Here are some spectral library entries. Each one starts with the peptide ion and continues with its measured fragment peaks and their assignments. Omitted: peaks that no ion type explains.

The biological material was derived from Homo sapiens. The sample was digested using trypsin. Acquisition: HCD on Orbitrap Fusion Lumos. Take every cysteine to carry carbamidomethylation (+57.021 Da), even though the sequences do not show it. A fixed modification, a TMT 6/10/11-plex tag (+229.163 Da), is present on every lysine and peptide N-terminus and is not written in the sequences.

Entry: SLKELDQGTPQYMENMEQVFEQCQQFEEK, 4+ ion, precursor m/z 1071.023
- [120.0805, 17] immonium F
- [136.0755, 11] immonium Y
- [226.1180, 16] int(PQ)
- [230.1697, 23] tag ion
- [240.0975, 12] int(EQ-H2O)
- [258.1086, 8] int(EQ)
- [261.0902, 9] int(ME)
- [277.1183, 10] int(FE)
- [289.0959, 15] int(QC)
- [375.1333, 16] int(MEN)
- [376.2759, 50] y1
- [389.1830, 9] int(PQY)
- [405.1774, 8] int(FEQ)
- [417.1567, 9] int(QCQ)
- [505.3183, 45] y2
- [572.8523, 35] b6^2
- [616.3463, 8] y3-H2O
- [634.3602, 56] y3
- [636.8821, 14] b7^2
- [649.2623, 10] int(PQYME)
- [665.3932, 17] b8^2
- [706.9104, 24] b9-H2O^2
- [715.9164, 90] b9^2
- [763.3019, 8] int(PQYMEN)
- [781.4297, 76] y4
- [828.4712, 100] b11^2
- [892.4641, 11] y5-NH3
- [909.4868, 33] y5
- [910.0023, 53] b12^2
- [975.5208, 28] b13^2
- [1020.5226, 15] y6-NH3
- [1037.5427, 23] y6
- [1040.0441, 31] b14^2
- [1088.5555, 7] b15-NH3^2
- [1097.0656, 38] b15^2
- [1144.6952, 24] b6
- [1162.5828, 12] b16^2
- [1197.5768, 31] y7
- [1218.5974, 8] b17-NH3^2
- [1227.1046, 16] b17^2
- [1227.6062, 36] b17^2 M+1
- [1272.7462, 7] b7
- [1282.6194, 10] b18-NH3^2
- [1291.1353, 10] b18^2
- [1291.6323, 21] b18^2 M+1
- [1308.6072, 8] y8-NH3
- [1325.6354, 20] y8
- [1430.8191, 24] b9
- [1454.6772, 14] y9
- [1601.7395, 18] y10
ID confidence: confident

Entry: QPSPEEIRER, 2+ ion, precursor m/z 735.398
- [175.1193, 24] y1
- [230.1701, 79] tag ion
- [330.2335, 58] a1
- [356.1436, 8] int(PEE)
- [358.2289, 100] b1
- [556.7902, 15] y9^2
- [573.3417, 10] y4
- [583.8212, 15] b8^2
- [648.3354, 18] b9^2
- [702.3816, 9] y5
- [726.3986, 27] precursor-H2O^2
- [726.8890, 70] precursor-NH3^2
- [768.4044, 12] b5
- [897.4611, 14] b6
- [1095.5341, 38] y9-NH3
- [1112.5607, 63] y9
- [1295.6561, 19] b9
ID confidence: probable

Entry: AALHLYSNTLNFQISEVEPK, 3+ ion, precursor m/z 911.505
- [110.0709, 5] immonium H
- [120.0801, 5] immonium F
- [136.0753, 3] immonium Y
- [230.1697, 14] tag ion
- [234.1235, 4] int(NF-CO)
- [262.1186, 4] int(NF)
- [276.1335, 4] int(FQ)
- [311.6971, 29] b4^2
- [368.2395, 24] b5^2
- [372.2446, 6] b2
- [376.2762, 17] y1
- [390.1772, 4] int(NFQ)
- [449.7709, 16] b6^2
- [473.3287, 100] y2
- [484.2824, 6] b7-H2O^2
- [485.3287, 18] b3
- [493.2862, 9] b7^2
- [541.3039, 9] b8-H2O^2
- [550.3099, 12] b8^2
- [584.3597, 13] y3-H2O
- [591.8277, 50] b9-H2O^2
- [600.8331, 26] b9^2
- [602.3721, 19] y3
- [622.3866, 30] b4
- [648.3694, 10] b10-H2O^2
- [657.3751, 8] b10^2
- [701.4421, 18] y4
- [705.3924, 4] b11-H2O^2
- [705.8852, 9] b11-NH3^2
- [714.3967, 37] b11^2
- [735.4716, 27] b5
- [787.9309, 31] b12^2
- [812.4654, 4] y5-H2O
- [830.4794, 8] y5
- [843.4483, 9] b13-NH3^2
- [851.9577, 8] b13^2
- [898.5333, 17] b6
- [917.5137, 40] y6
- [985.5618, 7] b7
- [1030.5979, 20] y7
- [1099.6072, 9] b8
- [1158.6521, 5] y8
- [1200.6652, 4] b9
- [1305.7313, 5] y9
- [1419.7705, 5] y10
- [1427.7842, 7] b11
ID confidence: confident

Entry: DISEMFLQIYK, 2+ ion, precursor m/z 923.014
- [120.0803, 57] immonium F
- [136.0756, 14] immonium Y
- [230.1698, 100] tag ion
- [345.1978, 41] b1
- [376.2756, 75] y1
- [458.2834, 14] b2
- [539.3420, 37] y2
- [652.4217, 36] y3
- [674.3633, 22] b4
- [763.4503, 18] y4-NH3
- [780.4880, 35] y4
- [805.3901, 48] b5
- [913.9998, 18] precursor-H2O^2
- [952.4630, 42] b6
- [1065.5454, 47] b7
- [1193.6067, 51] b8
ID confidence: confident

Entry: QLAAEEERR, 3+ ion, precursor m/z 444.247
- [112.0869, 8] immonium R-NH3
- [158.0922, 8] y1-NH3
- [166.1136, 42] y2^2
- [175.1190, 72] y1
- [230.1703, 96] tag ion
- [230.6349, 46] y3^2
- [286.1513, 10] y4-H2O^2
- [295.1564, 31] y4^2
- [314.1929, 14] y2-NH3
- [330.2345, 11] a1
- [331.2189, 21] y2
- [358.2290, 100] b1
- [430.7160, 8] y7^2
- [438.2442, 7] precursor-H2O^3
- [471.3122, 86] b2
- [487.2560, 22] y8^2
- [542.3487, 61] b3
- [572.2779, 21] y4-NH3
- [578.8040, 8] b8^2
- [613.3855, 36] b4
- [701.3194, 21] y5-NH3
- [742.4265, 23] b5
- [772.3543, 27] y6-NH3
- [789.3834, 7] y6
- [843.3950, 17] y7-NH3
- [860.4157, 8] y7
- [871.4665, 13] b6
- [956.4733, 13] y8-NH3
ID confidence: confident

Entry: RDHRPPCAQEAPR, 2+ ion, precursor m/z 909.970
- [175.1179, 2] y1
- [255.1448, 1] y2-NH3
- [272.1710, 3] y2
- [343.2083, 9] y3
- [386.2708, 5] b1
- [484.2709, 3] b2-NH3
- [501.2979, 34] b2
- [638.3524, 2] b3
- [659.8250, 22] y11^2
- [671.3402, 2] y6
- [717.3399, 4] y12^2
- [730.3481, 3] b10-NH3^2
- [738.8707, 3] b10^2
- [765.8729, 3] b11-NH3^2
- [774.3880, 2] b11^2
- [777.4246, 3] b4-NH3
- [794.4586, 5] b4
- [814.3959, 2] b12-NH3^2
- [822.9116, 7] b12^2
- [900.9649, 50] precursor-H2O^2
- [901.4575, 100] precursor-NH3^2
- [1008.4530, 2] y9-NH3
- [1025.4814, 19] y9
- [1300.6202, 1] y11-H2O
- [1301.6144, 7] y11-NH3
- [1318.6416, 23] y11
- [1416.6432, 3] y12-NH3
- [1433.6649, 3] y12
- [1459.7057, 2] b10-NH3
- [1476.7413, 2] b10
ID confidence: confident